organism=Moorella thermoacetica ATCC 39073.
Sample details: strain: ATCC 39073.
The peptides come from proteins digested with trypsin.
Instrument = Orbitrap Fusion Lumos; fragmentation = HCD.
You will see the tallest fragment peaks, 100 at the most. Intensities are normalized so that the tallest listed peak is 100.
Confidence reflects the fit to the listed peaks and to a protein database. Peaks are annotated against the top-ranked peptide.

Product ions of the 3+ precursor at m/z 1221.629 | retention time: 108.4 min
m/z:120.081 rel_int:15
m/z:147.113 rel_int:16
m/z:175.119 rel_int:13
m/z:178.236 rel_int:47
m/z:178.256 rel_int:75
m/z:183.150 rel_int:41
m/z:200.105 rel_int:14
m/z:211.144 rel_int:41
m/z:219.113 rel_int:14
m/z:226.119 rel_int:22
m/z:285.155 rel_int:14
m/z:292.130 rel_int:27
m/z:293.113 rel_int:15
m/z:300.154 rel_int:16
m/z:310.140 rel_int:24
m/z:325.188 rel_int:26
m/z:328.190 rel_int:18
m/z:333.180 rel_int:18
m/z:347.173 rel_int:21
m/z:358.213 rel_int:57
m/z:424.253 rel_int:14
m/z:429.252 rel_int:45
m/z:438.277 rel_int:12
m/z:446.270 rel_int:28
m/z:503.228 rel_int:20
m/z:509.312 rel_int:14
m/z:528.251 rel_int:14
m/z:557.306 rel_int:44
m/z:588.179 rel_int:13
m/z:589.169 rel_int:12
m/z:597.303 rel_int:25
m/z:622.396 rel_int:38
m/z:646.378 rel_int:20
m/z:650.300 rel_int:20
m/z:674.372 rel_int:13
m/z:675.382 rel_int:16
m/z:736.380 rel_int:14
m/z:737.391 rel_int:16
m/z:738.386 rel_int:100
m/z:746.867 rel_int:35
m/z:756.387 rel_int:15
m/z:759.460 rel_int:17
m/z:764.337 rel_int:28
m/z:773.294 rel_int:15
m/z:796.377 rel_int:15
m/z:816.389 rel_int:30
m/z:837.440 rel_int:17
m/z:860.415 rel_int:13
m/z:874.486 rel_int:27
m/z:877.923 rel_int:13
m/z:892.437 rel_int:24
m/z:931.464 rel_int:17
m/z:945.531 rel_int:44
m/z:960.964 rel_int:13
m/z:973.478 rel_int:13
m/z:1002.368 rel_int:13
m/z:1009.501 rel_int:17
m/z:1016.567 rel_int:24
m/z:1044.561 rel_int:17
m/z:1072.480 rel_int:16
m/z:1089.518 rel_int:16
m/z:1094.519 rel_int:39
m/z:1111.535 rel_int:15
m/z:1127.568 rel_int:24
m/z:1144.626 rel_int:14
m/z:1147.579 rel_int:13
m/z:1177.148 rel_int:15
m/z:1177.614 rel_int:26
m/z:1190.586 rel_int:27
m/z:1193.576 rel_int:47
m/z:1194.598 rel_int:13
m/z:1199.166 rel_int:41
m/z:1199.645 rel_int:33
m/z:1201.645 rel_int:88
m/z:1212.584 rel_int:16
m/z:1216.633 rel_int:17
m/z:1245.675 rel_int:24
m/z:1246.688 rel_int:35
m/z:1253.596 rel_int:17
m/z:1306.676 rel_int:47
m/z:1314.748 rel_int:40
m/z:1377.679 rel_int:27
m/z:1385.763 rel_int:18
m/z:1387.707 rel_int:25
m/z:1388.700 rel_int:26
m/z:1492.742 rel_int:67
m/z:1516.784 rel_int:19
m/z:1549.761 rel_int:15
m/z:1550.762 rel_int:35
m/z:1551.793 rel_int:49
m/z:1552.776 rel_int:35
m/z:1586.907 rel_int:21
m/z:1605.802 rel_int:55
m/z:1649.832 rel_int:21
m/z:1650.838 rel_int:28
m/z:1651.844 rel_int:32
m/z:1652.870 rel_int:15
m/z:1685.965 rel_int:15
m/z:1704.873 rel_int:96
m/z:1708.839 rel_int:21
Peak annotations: 147.113 = y1, 333.180 = y3, 646.378 = y6, 759.460 = y7, 874.486 = y8, 945.531 = y9, 1016.567 = y10, 1144.626 = y11, 1201.645 = y12, 1314.748 = y13, 1385.763 = y14, 1516.784 = y15, 1652.870 = y31^2+, 650.300 = b5, 764.337 = b6, 1089.518 = b9, 1072.480 = b9-NH3, 120.081 = F immonium
Top candidate: FNPQYNPEVTQTLTADTIIMAIGQAADLSLLGEK - good
Mods: none
Formula: C162H260N40O54S
Matched intensity: 17%
Observed mass: 3661.865 Da
Residues whose order the peaks leave open: F1-P3, Q4-Y5, P7-V9, T10-I19, S29-L31, G32-E33